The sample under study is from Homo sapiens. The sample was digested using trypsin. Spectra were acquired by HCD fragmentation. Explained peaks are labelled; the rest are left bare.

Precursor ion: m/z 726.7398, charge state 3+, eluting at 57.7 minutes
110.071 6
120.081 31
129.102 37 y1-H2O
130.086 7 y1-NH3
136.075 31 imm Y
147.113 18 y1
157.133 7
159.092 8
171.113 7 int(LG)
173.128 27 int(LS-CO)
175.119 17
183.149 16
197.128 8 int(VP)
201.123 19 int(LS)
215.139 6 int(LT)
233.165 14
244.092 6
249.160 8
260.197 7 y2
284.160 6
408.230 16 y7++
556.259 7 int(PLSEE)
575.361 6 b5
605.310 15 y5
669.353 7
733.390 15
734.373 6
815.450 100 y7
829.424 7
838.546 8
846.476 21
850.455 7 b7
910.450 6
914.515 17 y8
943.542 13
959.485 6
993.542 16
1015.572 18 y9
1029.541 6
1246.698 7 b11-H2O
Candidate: KYLGLQM(ox)LSLTVPLSEELK (fairly high)
PTMs: oxidation on M7
Formula: C99H168N22O30S
Error: -1.9 ppm
Intensity explained: 61%
Organism: Homo sapiens
Stretches of unproven order: K1-L5, Q6-M7, L8-L10, P13-L14, S15-E17